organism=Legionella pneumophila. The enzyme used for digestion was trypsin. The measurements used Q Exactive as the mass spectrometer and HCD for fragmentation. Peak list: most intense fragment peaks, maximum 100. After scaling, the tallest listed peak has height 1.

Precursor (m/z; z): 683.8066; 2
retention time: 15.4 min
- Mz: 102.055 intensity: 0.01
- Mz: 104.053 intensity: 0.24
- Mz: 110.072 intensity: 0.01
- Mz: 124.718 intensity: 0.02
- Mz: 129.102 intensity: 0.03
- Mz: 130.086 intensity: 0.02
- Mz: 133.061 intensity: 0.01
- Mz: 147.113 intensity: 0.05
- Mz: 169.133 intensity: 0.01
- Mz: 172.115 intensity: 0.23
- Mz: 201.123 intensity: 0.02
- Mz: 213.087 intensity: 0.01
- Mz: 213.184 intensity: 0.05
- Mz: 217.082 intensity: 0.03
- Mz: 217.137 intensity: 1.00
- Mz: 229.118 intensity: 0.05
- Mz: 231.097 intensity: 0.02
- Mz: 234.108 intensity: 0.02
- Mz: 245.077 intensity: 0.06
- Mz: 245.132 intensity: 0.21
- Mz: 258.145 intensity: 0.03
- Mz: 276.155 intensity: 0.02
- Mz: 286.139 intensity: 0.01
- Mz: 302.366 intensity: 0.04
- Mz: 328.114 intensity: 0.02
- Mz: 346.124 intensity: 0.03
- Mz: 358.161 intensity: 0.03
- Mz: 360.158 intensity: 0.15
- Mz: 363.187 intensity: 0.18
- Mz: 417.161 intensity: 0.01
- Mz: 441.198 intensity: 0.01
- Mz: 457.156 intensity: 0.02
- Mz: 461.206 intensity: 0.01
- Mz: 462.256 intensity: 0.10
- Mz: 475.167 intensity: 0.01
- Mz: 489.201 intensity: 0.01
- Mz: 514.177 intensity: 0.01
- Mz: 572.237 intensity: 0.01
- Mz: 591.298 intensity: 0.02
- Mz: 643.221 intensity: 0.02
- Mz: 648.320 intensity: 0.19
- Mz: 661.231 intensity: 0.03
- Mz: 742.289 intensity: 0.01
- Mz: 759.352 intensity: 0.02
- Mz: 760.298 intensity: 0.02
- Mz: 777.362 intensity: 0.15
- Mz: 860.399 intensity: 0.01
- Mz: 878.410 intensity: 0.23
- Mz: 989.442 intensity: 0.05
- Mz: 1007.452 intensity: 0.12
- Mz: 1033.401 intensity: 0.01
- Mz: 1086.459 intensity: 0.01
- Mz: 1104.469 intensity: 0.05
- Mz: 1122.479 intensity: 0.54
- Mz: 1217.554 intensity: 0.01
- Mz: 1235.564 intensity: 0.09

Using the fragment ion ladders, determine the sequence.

The precursor at m/z 683.8066 with charge 2+ has a neutral mass of 1365.599 Da.

Start at 19.018 (water plus a proton) and follow the y series from the C-terminus:
y1 147.113: +128.095 = K
y2 276.155: +129.042 = E
y3 363.187: +87.032 = S
y4 462.256: +99.069 = V
y5 591.298: +129.042 = E
y6 648.320: +57.022 = G
y7 777.362: +129.042 = E
y8 878.410: +101.048 = T
y9 1007.452: +129.042 = E
y10 1122.479: +115.027 = D
y11 1235.564: +113.085 = L/I
Spacing between the final y ion and MH+: 131.04 = M

Beginning at a proton (1.007), read the b ions from the N-terminus:
b2 245.132: +244.125 = a gap that could be F + P, or L/I + M
b3 360.158: +115.026 = D
b4 489.201: +129.043 = E

Record: peptide MLDETEGEVSEK, matched; mass 1365.597 Da, calculated. The ladders do not distinguish L from I.

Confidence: confident, 99%
Peaks accounted for:
102.055: imm(E)
104.053: imm(M)
129.102: y1-H2O
130.086: y1-NH3
147.113: y1
201.123: internal LD-CO
213.087: internal ET-H2O
217.082: internal SE
217.137: a2
229.118: internal LD
231.097: internal ET
245.077: internal DE
245.132: b2
258.145: y2-H2O
276.155: y2
286.139: internal GEV
328.114: internal DET-H2O
346.124: internal DET
358.161: internal LDE
360.158: b3
363.187: y3
417.161: internal ETEG
461.206: a4
462.256: y4
475.167: internal DETE
489.201: b4
572.237: b5-H2O
591.298: y5
648.320: y6
759.352: y7-H2O
777.362: y7
860.399: y8-H2O
878.410: y8
989.442: y9-H2O
1007.452: y9
1104.469: y10-H2O
1122.479: y10
1217.554: y11-H2O
1235.564: y11